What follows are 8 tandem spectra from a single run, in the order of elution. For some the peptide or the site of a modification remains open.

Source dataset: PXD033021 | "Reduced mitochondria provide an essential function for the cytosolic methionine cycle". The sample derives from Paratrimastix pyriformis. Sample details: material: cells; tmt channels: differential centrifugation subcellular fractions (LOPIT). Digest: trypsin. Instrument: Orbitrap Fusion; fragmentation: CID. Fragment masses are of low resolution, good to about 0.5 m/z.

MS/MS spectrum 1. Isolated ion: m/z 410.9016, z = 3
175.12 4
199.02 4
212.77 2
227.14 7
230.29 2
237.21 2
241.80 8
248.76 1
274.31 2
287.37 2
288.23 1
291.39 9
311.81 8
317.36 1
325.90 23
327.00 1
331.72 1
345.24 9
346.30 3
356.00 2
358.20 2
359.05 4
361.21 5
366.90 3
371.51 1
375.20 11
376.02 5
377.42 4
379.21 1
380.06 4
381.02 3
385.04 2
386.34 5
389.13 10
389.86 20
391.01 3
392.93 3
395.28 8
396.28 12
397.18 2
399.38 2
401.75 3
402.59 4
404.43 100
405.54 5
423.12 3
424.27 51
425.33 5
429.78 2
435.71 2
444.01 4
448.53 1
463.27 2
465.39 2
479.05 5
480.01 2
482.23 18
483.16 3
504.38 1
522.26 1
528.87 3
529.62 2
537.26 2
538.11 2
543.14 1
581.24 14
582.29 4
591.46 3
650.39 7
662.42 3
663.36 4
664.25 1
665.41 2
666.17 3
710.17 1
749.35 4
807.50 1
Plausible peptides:
1. (+229.16)-GHPEVHAVR (99%)
Marked peaks:
| m/z | ion |
|---|---|
| 175.12 | y1 |
| 241.80 | y4++ |
| 274.31 | y2 |
| 291.39 | y5++ |
| 325.90 | b4++ |
| 345.24 | y3 |
| 375.20 | b5++ |
| 396.28 | a2 |
| 404.43 | y7++ |
| 424.27 | b2 |
| 425.33 | b2 13C |
| 482.23 | y4 |
| 483.16 | y4 13C |
| 528.87 | b8++ |
| 581.24 | y5 |
| 582.29 | y5 13C |
| 650.39 | b4 |
| 749.35 | b5 |
| 807.50 | y7 |

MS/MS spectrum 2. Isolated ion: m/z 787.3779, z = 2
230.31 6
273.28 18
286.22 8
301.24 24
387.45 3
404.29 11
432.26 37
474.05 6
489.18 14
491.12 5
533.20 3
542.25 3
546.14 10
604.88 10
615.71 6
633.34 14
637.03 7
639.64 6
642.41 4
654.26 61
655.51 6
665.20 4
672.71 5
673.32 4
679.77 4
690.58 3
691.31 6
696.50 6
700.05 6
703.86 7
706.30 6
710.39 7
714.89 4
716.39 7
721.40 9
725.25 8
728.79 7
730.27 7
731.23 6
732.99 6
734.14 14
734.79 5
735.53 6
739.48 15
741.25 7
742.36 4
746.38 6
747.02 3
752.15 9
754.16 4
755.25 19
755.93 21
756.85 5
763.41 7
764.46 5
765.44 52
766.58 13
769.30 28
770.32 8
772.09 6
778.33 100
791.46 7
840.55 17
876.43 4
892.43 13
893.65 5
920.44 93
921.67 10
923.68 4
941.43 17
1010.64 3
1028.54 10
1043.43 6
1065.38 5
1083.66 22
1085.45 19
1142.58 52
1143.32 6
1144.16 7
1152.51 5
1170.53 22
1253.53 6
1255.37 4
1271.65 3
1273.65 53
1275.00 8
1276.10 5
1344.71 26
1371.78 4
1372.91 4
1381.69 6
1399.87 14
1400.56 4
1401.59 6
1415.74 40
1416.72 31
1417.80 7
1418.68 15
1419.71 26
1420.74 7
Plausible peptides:
1. (+229.16)-AMGGSTGEYSTQR (99%)
Marked peaks:
| m/z | ion |
|---|---|
| 273.28 | a1 |
| 286.22 | y2-NH3 |
| 301.24 | b1 |
| 404.29 | y3 or a2 |
| 432.26 | b2 |
| 489.18 | b3 |
| 491.12 | y4 |
| 546.14 | b4 |
| 633.34 | b5 |
| 654.26 | y5 |
| 716.39 | b6-H2O |
| 734.14 | b6 |
| 763.41 | a7 |
| 778.33 | precursor-H2O++ |
| 791.46 | b7 |
| 840.55 | y7 |
| 892.43 | a8 |
| 920.44 | b8 |
| 941.43 | y8 |
| 1028.54 | y9 |
| 1065.38 | b9-H2O |
| 1083.66 | b9 |
| 1085.45 | y10 |
| 1142.58 | y11 |
| 1152.51 | b10-H2O |
| 1170.53 | b10 |
| 1253.53 | b11-H2O |
| 1271.65 | b11 |
| 1273.65 | y12 |
| 1381.69 | b12-H2O |
| 1399.87 | b12 |

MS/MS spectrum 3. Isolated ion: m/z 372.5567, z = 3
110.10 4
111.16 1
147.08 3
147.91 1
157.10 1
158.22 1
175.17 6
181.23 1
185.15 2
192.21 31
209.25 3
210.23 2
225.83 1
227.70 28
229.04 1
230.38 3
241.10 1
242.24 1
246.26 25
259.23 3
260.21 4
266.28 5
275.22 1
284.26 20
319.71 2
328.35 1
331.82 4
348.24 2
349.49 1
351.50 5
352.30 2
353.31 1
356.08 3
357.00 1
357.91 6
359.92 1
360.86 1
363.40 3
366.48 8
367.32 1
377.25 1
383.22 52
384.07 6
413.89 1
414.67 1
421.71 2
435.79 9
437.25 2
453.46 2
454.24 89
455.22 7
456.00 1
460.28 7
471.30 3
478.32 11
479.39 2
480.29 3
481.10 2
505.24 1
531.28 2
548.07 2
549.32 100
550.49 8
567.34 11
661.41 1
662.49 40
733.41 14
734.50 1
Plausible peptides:
1. (+229.16)-FTAIAHAR (99%)
Marked peaks:
| m/z | ion |
|---|---|
| 110.10 | H immonium |
| 175.17 | y1 |
| 192.21 | y3++ |
| 227.70 | y4++ |
| 246.26 | y2 |
| 284.26 | y5++ |
| 319.71 | y6++ |
| 331.82 | b4++ |
| 383.22 | y3 |
| 384.07 | y3 13C |
| 435.79 | b6++ |
| 454.24 | y4 |
| 455.22 | y4 13C |
| 460.28 | b2-H2O |
| 471.30 | b7++ |
| 478.32 | b2 |
| 479.39 | b2 13C |
| 549.32 | b3 |
| 550.49 | b3 13C |
| 567.34 | y5 |
| 662.49 | b4 |
| 733.41 | b5 |
| 734.50 | b5 13C |

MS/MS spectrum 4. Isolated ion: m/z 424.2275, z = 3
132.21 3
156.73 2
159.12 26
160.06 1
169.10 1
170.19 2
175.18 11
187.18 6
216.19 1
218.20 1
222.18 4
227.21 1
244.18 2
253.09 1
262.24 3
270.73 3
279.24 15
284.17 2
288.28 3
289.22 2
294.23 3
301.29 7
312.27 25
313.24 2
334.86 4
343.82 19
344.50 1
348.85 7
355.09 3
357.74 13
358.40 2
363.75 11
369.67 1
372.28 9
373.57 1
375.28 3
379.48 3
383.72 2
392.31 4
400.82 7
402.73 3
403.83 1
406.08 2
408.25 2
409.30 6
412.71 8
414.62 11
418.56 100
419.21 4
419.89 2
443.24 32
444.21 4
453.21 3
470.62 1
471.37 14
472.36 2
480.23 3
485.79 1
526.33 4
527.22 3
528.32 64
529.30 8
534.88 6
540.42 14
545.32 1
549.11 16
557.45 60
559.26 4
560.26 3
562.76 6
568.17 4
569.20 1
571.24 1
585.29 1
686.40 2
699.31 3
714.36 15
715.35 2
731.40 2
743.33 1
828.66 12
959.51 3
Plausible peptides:
1. (+229.16)-ALGGWNMHR (99%)
Marked peaks:
| m/z | ion |
|---|---|
| 159.12 | W immonium |
| 175.18 | y1 |
| 279.24 | y4++ |
| 294.23 | y2-H2O |
| 301.29 | b1 |
| 312.27 | y2 |
| 357.74 | b5++ |
| 372.28 | y5++ |
| 400.82 | y6++ |
| 414.62 | b6++ or b2 |
| 418.56 | precursor-H2O+++ |
| 443.24 | y3 |
| 444.21 | y3 13C |
| 471.37 | b3 |
| 472.36 | b3 13C |
| 528.32 | b4 |
| 529.30 | b4 13C |
| 549.11 | b8++ |
| 557.45 | y4 |
| 714.36 | b5 |
| 715.35 | b5 13C |
| 828.66 | b6 |
| 959.51 | b7 |

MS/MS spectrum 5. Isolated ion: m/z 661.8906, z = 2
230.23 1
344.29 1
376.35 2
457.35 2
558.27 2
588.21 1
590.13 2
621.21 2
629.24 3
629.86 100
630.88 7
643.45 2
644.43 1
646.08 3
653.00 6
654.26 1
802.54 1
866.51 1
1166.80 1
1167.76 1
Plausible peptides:
1. (+229.16)-NITIM(+15.99)EK(+229.16) (75%)
2. (+229.16)-NLTM(+15.99)EIK(+229.16) (5%)
3. (+229.16)-NIM(+15.99)ETIK(+229.16) (5%)
Another sequence also explains some of the peaks.
Marked peaks under the best match:
| m/z | ion |
|---|---|
| 344.29 | b1 |
| 376.35 | y1 |
| 457.35 | b2 |
| 653.00 | precursor-H2O++ |

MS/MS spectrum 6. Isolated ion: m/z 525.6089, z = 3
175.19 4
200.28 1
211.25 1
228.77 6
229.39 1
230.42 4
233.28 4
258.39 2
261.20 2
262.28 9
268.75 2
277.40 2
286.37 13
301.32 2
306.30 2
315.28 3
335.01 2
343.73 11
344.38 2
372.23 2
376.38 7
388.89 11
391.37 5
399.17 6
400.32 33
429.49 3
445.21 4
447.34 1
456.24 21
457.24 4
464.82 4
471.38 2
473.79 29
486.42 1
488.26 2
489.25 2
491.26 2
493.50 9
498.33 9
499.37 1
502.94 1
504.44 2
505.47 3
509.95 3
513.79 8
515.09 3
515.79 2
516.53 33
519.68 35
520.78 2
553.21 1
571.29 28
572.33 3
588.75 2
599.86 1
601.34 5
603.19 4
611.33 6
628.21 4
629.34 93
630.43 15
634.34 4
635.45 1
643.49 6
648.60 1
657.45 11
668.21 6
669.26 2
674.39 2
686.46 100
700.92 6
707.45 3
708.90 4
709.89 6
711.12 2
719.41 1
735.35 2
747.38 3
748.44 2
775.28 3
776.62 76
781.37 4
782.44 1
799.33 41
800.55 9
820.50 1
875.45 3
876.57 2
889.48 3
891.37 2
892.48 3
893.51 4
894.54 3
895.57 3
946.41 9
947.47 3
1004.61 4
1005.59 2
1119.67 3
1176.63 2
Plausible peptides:
1. (+229.16)-AAGSLFLDDGHSR (99%)
Marked peaks:
| m/z | ion |
|---|---|
| 175.19 | y1 |
| 262.28 | y2 |
| 286.37 | y5++ |
| 343.73 | y6++ |
| 388.89 | b6++ |
| 399.17 | y3 |
| 400.32 | y7++ |
| 456.24 | y4 |
| 457.24 | y4 13C |
| 473.79 | y8++ |
| 498.33 | b4-H2O |
| 499.37 | b4-H2O 13C |
| 516.53 | b4 |
| 519.68 | precursor-H2O+++ |
| 571.29 | y5 |
| 572.33 | y5 13C |
| 629.34 | b5 |
| 630.43 | b5 13C |
| 657.45 | b11++ |
| 686.46 | y6 |
| 700.92 | b12++ |
| 776.62 | b6 |
| 799.33 | y7 |
| 889.48 | b7 |
| 946.41 | y8 |
| 947.47 | y8 13C |
| 1004.61 | b8 |
| 1005.59 | b8 13C |
| 1119.67 | b9 |

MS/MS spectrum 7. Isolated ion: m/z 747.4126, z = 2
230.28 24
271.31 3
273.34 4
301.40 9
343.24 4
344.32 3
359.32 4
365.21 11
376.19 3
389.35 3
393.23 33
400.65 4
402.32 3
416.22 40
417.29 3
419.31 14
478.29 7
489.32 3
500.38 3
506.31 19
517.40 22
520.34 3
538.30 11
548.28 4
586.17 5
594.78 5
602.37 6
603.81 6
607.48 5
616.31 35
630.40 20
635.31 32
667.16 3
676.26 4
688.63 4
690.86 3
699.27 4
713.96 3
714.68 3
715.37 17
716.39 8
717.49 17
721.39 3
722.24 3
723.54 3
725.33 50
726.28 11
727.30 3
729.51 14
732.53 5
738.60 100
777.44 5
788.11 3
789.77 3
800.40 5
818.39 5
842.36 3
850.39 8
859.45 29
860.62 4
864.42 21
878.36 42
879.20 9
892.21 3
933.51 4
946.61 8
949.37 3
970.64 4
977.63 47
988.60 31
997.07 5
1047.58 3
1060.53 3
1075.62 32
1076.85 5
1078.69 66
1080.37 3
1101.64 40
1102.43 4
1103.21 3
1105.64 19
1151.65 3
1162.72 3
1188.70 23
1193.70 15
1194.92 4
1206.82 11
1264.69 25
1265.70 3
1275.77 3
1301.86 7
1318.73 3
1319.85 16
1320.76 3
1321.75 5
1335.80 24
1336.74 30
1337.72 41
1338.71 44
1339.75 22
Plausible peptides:
1. (+229.16)-YIENEVQTLR (99%)
Marked peaks:
| m/z | ion |
|---|---|
| 365.21 | a1 |
| 389.35 | y3 |
| 393.23 | b1 |
| 478.29 | a2 |
| 506.31 | b2 |
| 517.40 | y4 |
| 607.48 | a3 |
| 616.31 | y5 |
| 635.31 | b3 |
| 721.39 | a4 |
| 738.60 | precursor-H2O++ |
| 842.36 | y7-NH3 |
| 859.45 | y7 |
| 860.62 | y7 13C |
| 878.36 | b5 |
| 879.20 | b5 13C |
| 977.63 | b6 |
| 988.60 | y8 |
| 1101.64 | y9 |
| 1105.64 | b7 |
| 1188.70 | b8-H2O |
| 1206.82 | b8 |
| 1319.85 | b9 |
| 1320.76 | b9 13C |

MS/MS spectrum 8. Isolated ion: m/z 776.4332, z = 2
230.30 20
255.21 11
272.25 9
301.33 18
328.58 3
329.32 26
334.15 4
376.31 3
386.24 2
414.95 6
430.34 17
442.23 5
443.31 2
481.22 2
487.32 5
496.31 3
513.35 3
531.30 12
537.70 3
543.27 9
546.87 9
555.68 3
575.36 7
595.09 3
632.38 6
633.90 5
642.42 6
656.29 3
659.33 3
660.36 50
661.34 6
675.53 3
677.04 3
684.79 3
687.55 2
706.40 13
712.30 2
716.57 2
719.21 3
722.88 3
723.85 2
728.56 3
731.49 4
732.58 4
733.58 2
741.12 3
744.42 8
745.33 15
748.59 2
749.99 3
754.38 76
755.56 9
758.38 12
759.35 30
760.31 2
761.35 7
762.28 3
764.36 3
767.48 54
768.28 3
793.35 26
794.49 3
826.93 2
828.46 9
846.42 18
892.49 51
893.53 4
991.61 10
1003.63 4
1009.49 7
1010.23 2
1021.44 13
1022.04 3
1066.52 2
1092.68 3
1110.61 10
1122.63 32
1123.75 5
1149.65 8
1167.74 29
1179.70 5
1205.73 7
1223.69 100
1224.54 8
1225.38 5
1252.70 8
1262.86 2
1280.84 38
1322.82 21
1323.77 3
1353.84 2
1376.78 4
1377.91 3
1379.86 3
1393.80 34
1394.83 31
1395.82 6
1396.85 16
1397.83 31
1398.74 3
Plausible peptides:
1. (+229.16)-VTTEVSYTGIPR (99%)
Marked peaks:
| m/z | ion |
|---|---|
| 255.21 | y2-NH3 |
| 272.25 | y2 |
| 301.33 | a1 |
| 329.32 | b1 |
| 430.34 | b2 |
| 442.23 | y4 |
| 513.35 | b3-H2O |
| 531.30 | b3 |
| 543.27 | y5 |
| 632.38 | a4 |
| 642.42 | b4-H2O |
| 660.36 | b4 |
| 661.34 | b4 13C |
| 706.40 | y6 |
| 731.49 | a5 |
| 759.35 | b5 |
| 760.31 | b5 13C |
| 767.48 | precursor-H2O++ |
| 793.35 | y7 |
| 794.49 | y7 13C |
| 828.46 | b6-H2O |
| 846.42 | b6 |
| 892.49 | y8 |
| 893.53 | y8 13C |
| 991.61 | b7-H2O |
| 1003.63 | y9-H2O |
| 1009.49 | b7 |
| 1021.44 | y9 |
| 1092.68 | b8-H2O |
| 1110.61 | b8 |
| 1122.63 | y10 |
| 1123.75 | y10 13C |
| 1149.65 | b9-H2O |
| 1167.74 | b9 |
| 1205.73 | y11-H2O |
| 1223.69 | y11 |
| 1224.54 | y11 13C |
| 1252.70 | a10 |
| 1280.84 | b10 |